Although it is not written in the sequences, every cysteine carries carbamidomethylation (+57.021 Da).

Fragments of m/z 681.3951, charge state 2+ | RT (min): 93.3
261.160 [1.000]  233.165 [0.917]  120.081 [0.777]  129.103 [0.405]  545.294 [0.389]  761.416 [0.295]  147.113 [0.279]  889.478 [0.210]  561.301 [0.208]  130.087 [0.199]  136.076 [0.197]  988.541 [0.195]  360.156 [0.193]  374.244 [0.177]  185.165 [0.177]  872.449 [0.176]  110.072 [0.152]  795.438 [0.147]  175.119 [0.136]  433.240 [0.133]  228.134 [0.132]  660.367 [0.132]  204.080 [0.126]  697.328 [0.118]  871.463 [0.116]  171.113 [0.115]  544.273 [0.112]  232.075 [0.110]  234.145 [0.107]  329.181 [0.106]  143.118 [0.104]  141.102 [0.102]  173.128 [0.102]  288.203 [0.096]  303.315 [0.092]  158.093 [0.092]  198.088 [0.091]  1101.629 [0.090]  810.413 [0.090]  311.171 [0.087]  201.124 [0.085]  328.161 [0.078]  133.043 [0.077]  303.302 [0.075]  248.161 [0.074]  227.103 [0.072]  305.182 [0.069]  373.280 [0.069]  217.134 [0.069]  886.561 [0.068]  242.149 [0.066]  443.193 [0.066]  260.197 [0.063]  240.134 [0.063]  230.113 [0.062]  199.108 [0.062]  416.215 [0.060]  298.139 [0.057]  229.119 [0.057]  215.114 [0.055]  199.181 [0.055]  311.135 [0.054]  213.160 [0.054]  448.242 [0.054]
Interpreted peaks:
y1: 147.113
y2: 234.145
y3: 305.182
y4: 433.240
y5: 561.301
y6: 660.367
y7: 761.416
y8: 889.478
y9: 988.541
y10: 1101.629
b2: 261.160
b3: 374.244
y1-H2O: 129.103
y1-NH3: 130.087
y4-NH3: 416.215
y5-NH3: 544.273
y8-H2O: 871.463
y8-NH3: 872.449
a2: 233.165
internal-TV-CO: 173.128
internal-LV-CO: 185.165
internal-TV: 201.124
internal-LV: 213.160
internal-VQ: 228.134
internal-QT: 230.113
internal-VQT-H2O: 311.171
internal-QQA: 328.161
internal-VQT: 329.181
imm. F: 120.081
Candidate sequences:
- LFLVQTVQQASK (99%)
Chemical formula: C62H104N16O18 | Mass error: +3.1 ppm | Matched intensity: 65% | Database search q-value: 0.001 | Protein: Latexin (Lxn, P70202) | Residues the ladder does not order: L1-F2

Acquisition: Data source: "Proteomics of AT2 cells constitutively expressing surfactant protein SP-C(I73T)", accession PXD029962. The specimen is from Mus musculus. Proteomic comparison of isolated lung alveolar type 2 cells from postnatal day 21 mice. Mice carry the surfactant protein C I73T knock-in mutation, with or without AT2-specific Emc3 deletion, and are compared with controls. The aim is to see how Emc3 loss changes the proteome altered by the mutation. Sample details: strain: C57BL/6J; material: isolated lung alveolar type 2 cells; genotype: Sftpc I73T knock-in with Emc3 deletion in AT2 cells (I73T/CreERT;Emc3 flox/flox). Protein cleavage by trypsin. Fragmentation was carried out by HCD, with Q Exactive HF as the instrument.